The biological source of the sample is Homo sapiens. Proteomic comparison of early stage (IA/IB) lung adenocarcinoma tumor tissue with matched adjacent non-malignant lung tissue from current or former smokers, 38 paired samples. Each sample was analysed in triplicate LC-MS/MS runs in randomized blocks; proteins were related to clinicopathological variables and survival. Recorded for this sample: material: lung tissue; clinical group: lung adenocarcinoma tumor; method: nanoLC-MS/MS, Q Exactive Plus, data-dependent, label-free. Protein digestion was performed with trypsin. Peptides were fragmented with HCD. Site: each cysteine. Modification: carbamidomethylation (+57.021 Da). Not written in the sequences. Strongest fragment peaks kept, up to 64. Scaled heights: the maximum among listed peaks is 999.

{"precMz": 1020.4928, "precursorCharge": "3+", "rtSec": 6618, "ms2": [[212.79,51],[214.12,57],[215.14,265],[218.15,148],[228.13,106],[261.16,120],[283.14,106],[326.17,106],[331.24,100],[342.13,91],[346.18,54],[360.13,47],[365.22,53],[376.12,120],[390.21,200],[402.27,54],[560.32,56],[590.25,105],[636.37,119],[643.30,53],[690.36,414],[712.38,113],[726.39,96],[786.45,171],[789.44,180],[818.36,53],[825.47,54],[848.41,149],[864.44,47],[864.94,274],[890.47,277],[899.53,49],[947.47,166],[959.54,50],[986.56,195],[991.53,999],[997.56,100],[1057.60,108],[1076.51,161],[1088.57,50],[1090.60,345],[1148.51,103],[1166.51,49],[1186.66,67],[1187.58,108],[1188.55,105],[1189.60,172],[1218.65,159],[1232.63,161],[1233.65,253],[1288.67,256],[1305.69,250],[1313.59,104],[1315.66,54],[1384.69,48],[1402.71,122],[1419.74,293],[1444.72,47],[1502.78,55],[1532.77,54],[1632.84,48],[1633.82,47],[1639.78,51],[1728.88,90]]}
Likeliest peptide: TLMEDVENSFFLN[Deamidated]VNSQVTTVCQALAK (prob. 80%); else TLMEDVENSFFLNVNSQVTTVCQALAK as its M+1 isotope (prob. 15%)
Peak labels for the leading candidate: 991.53 -> y9; 690.36 -> y6; 1090.60 -> y10; 1419.74 -> y13; 890.47 -> y8; 864.94 -> y16-H2O²⁺; 215.14 -> b2; 1288.67 -> y12-NH3; 1305.69 -> y12; 789.44 -> y7; 1218.65 -> y11; 218.15 -> y2; 1402.71 -> y13-NH3; 376.12 -> int. MED; 228.13 -> int. QV; 590.25 -> b5; 1313.59 -> b11; 1148.51 -> b10-H2O; 331.24 -> y3; 1728.88 -> y16-H2O; 214.12 -> int. VN; 402.27 -> y4; 346.18 -> b3; 818.36 -> b7; 1166.51 -> b10; 360.13 -> int. CQA; 1633.82 -> y15